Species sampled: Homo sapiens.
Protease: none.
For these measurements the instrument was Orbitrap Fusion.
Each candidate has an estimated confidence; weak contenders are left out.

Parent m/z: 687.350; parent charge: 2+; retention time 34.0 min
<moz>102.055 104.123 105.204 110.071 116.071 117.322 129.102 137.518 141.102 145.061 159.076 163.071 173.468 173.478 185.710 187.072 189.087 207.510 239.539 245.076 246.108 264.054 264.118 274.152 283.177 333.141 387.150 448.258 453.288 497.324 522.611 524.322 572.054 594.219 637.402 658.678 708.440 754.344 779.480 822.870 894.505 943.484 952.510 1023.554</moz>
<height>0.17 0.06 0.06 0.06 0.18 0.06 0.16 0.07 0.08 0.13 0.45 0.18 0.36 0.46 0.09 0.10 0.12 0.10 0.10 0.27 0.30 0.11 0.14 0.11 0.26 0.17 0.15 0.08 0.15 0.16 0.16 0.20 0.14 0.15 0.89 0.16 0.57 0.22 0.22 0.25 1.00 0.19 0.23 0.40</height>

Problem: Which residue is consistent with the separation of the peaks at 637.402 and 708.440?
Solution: The peaks are 71.038 apart, matching alanine (A) with residue mass 71.037.

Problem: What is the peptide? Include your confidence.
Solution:
* APGKGILAADESTGS (0.99)

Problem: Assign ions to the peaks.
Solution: 102.06 -> immonium E, 141.10 -> a(2), 145.06 -> y(2)-H2O, 159.08 -> TG internal, 163.07 -> y(2), 187.07 -> AD internal, 189.09 -> ST internal, 245.08 -> DE internal, 246.11 -> y(3)-H2O, 264.12 -> y(3), 283.18 -> PGK internal, 333.14 -> y(4)-H2O, 387.15 -> AADE internal, 524.32 -> b(6), 637.40 -> b(7), 708.44 -> b(8), 779.48 -> b(9), 894.51 -> b(10), 1023.55 -> b(11)